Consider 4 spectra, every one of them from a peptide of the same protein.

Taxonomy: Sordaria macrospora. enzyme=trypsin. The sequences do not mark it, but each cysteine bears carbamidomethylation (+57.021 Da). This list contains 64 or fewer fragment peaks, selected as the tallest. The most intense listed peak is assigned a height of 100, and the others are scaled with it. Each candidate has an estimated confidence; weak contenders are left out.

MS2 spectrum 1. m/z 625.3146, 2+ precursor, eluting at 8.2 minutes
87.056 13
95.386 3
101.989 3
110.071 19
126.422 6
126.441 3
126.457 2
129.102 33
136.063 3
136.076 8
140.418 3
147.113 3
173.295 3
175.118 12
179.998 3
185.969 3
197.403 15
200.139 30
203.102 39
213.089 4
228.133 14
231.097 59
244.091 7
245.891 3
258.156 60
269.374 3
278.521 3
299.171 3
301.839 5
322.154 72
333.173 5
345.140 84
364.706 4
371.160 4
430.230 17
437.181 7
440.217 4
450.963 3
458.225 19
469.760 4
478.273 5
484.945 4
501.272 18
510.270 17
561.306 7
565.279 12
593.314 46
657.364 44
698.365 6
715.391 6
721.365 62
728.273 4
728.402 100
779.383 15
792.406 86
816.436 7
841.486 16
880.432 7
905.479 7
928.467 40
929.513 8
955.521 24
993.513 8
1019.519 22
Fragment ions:
  87.056 Imm-N
  175.118 y1
  200.139 internal NI-CO
  203.102 a2
  213.089 b2-H2O
  228.133 internal NI
  231.097 b2
  244.091 internal EN
  258.156 y2-CH4SO
  299.171 internal NIA
  322.154 y2
  345.140 b3
  430.230 a4
  437.181 y3
  440.217 b4-H2O
  458.225 b4
  478.273 y9-CH4SO^2+
  510.270 y9^2+
  565.279 y4
  593.314 prec-CH4SO^2+
  657.364 y6-CH4SO
  721.365 y6
  728.402 y7-CH4SO
  792.406 y7
  841.486 y8-CH4SO
  905.479 y8
  928.467 b9
  1019.519 y9
Proposed peptides:
1. TENIAGVKDM(+15.99)R (confidence 99%)

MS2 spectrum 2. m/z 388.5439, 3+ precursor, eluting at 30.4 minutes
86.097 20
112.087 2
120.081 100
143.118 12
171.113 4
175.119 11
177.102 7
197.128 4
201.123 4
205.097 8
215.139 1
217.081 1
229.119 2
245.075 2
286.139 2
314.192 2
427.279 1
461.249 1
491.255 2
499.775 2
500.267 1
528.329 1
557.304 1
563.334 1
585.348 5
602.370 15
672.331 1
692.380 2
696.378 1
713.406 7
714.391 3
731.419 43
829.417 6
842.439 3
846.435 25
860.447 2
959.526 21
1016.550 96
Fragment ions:
  86.097 Imm-L/I
  112.087 Imm-R-NH3
  120.081 Imm-F
  143.118 internal GI-CO
  171.113 internal GI
  175.119 y1
  177.102 a2
  197.128 internal TL-H2O
  201.123 internal ID-CO
  205.097 b2
  215.139 internal TL
  217.081 internal DE-CO
  229.119 internal ID
  245.075 internal DE
  286.139 internal GID
  314.192 y2-NH3
  427.279 y3-NH3
  499.775 y9-H2O^2+
  500.267 y9-NH3^2+
  528.329 y4-NH3
  585.348 y5-NH3
  602.370 y5
  713.406 y6-H2O
  714.391 y6-NH3
  731.419 y6
  829.417 y7-NH3
  846.435 y7
  959.526 y8
  1016.550 y9
Proposed peptides:
1. FGIDEGTLRR (confidence 99%)

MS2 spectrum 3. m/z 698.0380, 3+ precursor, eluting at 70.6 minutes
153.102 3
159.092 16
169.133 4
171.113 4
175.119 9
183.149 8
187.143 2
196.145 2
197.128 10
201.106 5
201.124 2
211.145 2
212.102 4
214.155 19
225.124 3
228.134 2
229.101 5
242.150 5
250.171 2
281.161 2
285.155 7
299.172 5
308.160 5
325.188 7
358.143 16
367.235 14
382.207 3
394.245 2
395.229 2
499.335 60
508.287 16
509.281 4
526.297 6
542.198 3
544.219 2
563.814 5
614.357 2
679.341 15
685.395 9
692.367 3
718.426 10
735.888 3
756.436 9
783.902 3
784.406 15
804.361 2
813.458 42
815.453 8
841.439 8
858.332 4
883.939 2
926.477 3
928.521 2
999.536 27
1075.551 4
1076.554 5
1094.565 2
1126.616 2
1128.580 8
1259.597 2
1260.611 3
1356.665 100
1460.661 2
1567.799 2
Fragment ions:
  159.092 Imm-W
  169.133 internal PV-CO
  171.113 internal IG
  175.119 y1
  183.149 internal PL-CO
  197.128 internal PV
  201.106 internal PM-CO
  211.145 internal PL
  212.102 internal NP
  214.155 a2
  225.124 b2-NH3
  228.134 internal IN
  229.101 internal PM
  242.150 b2
  250.171 y4^2+
  281.161 b3-H2O
  285.155 internal GIN
  299.172 b3
  325.188 internal INP
  358.143 internal PME
  382.207 internal GINP
  394.245 b4-H2O
  395.229 b4-NH3
  499.335 y4
  508.287 b5-H2O
  526.297 b5
  544.219 internal PMEW
  614.357 y5
  685.395 y6
  692.367 prec-NH3^3+
  718.426 b7-H2O
  756.436 y7
  783.902 y14^2+
  813.458 y8
  999.536 y9
  1075.551 b10-H2O
  1076.554 b10-NH3
  1128.580 y10
  1356.665 y12
Proposed peptides:
1. QIGINPLPMEWGAADPVKR (confidence 99%)

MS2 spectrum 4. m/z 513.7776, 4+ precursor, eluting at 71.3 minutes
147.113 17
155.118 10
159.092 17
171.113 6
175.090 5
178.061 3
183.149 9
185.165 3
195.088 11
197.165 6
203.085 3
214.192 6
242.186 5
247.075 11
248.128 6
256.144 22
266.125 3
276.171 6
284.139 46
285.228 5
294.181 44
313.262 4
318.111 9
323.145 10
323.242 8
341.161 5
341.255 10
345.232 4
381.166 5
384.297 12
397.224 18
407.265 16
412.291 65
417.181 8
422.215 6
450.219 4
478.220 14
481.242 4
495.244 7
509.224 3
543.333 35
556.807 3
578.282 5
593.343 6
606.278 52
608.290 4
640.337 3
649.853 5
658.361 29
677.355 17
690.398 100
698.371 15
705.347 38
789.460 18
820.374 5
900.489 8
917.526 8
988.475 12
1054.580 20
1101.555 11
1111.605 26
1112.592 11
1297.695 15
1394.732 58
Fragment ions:
  147.113 y1
  159.092 Imm-W
  171.113 internal VA
  175.090 internal AM-CO
  195.088 internal GH
  203.085 internal AM
  214.192 a2
  242.186 b2
  247.075 internal MD
  256.144 internal PW-CO
  266.125 internal HQ
  276.171 y2-H2O
  284.139 internal PW
  294.181 y2
  313.262 a3
  318.111 internal AMD
  323.145 internal GHQ
  323.242 b3-H2O
  341.161 internal PWG
  341.255 b3
  381.166 internal WGH
  384.297 a4
  397.224 internal PWI
  407.265 y3
  412.291 b4
  417.181 internal VAMD
  422.215 internal GHQV
  478.220 internal PWGH
  509.224 internal WGHQ
  543.333 b5
  593.343 y4
  606.278 internal PWGHQ
  658.361 b6
  690.398 y5
  705.347 internal PWGHQV
  789.460 y6
  900.489 y7-NH3
  917.526 y7
  1054.580 y8
  1111.605 y9
  1297.695 y10
  1394.732 y11
Proposed peptides:
1. KIVAMDPWGHQVPWIFK (confidence 99%)

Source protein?
GTP cyclohydrolase II (SMACR_07018, A0A8S8ZCW7).

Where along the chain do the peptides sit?
QIGINPLPMEWGAADPVKR (104-122), KIVAMDPWGHQVPWIFK (188-204), FGIDEGTLRR (273-282), TENIAGVKDMR (427-437).

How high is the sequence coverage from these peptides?
Residue count: 57 covered of 527 total (11%).